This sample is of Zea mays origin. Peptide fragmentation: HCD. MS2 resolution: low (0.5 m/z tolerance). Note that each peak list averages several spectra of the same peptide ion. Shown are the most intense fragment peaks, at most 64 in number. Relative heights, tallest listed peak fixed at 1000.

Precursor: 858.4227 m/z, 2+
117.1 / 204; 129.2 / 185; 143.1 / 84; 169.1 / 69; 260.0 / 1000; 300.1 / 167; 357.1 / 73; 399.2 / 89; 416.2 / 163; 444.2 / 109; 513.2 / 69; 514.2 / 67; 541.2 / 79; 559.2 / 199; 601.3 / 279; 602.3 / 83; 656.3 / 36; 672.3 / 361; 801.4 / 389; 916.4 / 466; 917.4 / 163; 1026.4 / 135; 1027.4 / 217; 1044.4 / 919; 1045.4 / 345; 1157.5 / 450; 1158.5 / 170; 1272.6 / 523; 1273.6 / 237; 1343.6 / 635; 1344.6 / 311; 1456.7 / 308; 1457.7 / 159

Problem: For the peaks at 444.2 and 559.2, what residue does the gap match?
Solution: Measured gap 115.0 versus residue mass 115.0: a match to aspartate (D).

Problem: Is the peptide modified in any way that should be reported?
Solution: Yes, this peptide carries carbamidomethylation on C2.

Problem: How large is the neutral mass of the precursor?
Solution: 1714.831 Da = 2 × (m/z − 1.00728).

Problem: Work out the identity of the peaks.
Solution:
416.2: y3
601.3: y5
801.4: y7
916.4: y8
1044.4: y9
1157.5: y10
1272.6: y11
1343.6: y12
1456.7: y13
260.0: b2
444.2: b4
559.2: b5
399.2: y3-NH3
541.2: b5-H2O
672.3: y6 or b6
1026.4: b9-H2O or y9-H2O
1027.4: b9-NH3 or y9-NH3
602.3: y5 isotope
917.4: y8 isotope
1045.4: y9 isotope
1158.5: y10 isotope
1273.6: y11 isotope
1344.6: y12 isotope
1457.7: y13 isotope

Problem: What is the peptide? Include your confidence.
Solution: VC[Carbamidomethyl]IADIQDEAGQQLR
Chance of being right: 99%

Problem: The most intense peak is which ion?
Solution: m/z 260.0 is identified as b2, representing the first 2 residues (VC), charge 1+.

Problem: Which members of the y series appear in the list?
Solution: y3, y5, y7, y8, y9, y10, y11, y12 and y13.

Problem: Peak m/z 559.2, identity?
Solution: The signal at m/z 559.2 corresponds to b5, namely the first 5 residues (VCIAD), charge 1+.

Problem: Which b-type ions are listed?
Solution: b2, b4 and b5.